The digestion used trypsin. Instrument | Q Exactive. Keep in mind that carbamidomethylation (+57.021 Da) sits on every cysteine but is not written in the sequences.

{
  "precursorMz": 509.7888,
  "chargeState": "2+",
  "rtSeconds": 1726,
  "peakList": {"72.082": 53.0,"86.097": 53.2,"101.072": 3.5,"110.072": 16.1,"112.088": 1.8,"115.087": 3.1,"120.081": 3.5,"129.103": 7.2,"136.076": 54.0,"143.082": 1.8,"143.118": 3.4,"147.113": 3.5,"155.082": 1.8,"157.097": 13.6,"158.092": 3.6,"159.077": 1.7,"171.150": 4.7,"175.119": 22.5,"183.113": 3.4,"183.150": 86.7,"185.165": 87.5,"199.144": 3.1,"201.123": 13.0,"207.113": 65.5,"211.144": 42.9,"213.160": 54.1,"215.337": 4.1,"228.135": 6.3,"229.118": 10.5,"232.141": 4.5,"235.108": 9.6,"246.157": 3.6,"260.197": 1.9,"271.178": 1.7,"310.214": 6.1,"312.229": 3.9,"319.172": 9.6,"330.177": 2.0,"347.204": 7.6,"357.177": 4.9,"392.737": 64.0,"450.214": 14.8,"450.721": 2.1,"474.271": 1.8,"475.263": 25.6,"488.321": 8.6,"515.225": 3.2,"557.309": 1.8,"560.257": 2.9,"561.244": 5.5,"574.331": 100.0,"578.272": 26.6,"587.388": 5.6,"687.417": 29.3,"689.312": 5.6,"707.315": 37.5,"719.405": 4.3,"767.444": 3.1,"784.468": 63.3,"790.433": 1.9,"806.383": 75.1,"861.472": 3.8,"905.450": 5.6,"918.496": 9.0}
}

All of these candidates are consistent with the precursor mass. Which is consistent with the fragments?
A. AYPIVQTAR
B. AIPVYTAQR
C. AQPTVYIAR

AYPIVQTAR, choice A. Tally of matched b and y ions: 10 for A, 3 for B and 3 for C.

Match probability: 99%
Matched peaks:
immonium V: 72.082
immonium L/I: 86.097
immonium Q: 101.072
immonium R-NH3: 112.088
immonium Y: 136.076
y1-NH3: 158.092
y1: 175.119
internal PI-CO: 183.150
a2: 207.113
internal PI: 211.144
internal VQ: 228.135
b2: 235.108
y2: 246.157
internal PIV: 310.214
y3-NH3: 330.177
y3: 347.204
y7++: 392.737
y8++: 474.271
y4: 475.263
y5-NH3: 557.309
y5: 574.331
y6: 687.417
y7-NH3: 767.444
y7: 784.468
Another precursor seems to contribute: LVVEQMSGR, 2+, precursor 509.77. Ions: b2 213.160, y2 232.141, b3 312.229, y3 319.172, y4 450.214, y5 578.272, y6 707.315, y7 806.383, y8 905.450